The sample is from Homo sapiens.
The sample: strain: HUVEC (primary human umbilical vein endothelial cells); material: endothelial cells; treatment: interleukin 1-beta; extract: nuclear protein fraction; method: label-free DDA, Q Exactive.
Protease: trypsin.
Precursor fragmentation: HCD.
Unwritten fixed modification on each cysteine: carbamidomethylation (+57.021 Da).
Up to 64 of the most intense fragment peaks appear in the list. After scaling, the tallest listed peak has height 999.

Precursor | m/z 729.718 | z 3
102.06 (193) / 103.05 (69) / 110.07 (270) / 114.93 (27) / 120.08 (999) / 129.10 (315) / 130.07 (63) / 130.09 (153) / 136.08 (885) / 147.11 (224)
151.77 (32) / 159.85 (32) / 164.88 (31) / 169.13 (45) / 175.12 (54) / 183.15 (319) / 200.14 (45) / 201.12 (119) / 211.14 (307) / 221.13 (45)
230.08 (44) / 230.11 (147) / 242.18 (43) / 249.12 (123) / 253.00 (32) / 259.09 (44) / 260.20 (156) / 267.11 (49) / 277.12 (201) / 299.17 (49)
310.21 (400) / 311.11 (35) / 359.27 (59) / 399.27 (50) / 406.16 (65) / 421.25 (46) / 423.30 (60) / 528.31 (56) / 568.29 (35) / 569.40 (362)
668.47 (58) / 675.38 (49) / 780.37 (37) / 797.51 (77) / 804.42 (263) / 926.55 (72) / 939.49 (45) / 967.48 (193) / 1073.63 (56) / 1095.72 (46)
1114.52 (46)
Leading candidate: KANITFEYM(ox)FEEVPIVIK
Confidence in the match: 99%
Could also be: -
Formula: C103H159N21O29S
Protein match: Eukaryotic translation initiation factor 3 subunit H (EIF3H, O15372)
Location: 189-206
Protein's organism: Homo sapiens
Neutral mass: 2186.132 Da
Explained peaks: imm. E at 102.06; imm. F at 120.08; y1-18 at 129.10; y1-17 at 130.09; imm. Y at 136.08; y1 at 147.11; internal-PI-28 at 183.15; b2 at 200.14; internal-PI at 211.14; internal-TF-28 at 221.13; y2-18 at 242.18; internal-TF at 249.12; internal-EE at 259.09; y2 at 260.20; internal-FE at 277.12; internal-ANI at 299.17; internal-VPI at 310.21; y3 at 359.27; internal-FEE at 406.16; internal-PIVI at 423.30; b5 at 528.31; y5 at 569.40; y6 at 668.47; b6 at 675.38; y7 at 797.51; b7 at 804.42; y8 at 926.55; a8 at 939.49; b8 at 967.48; y9 at 1073.63; b9 at 1114.52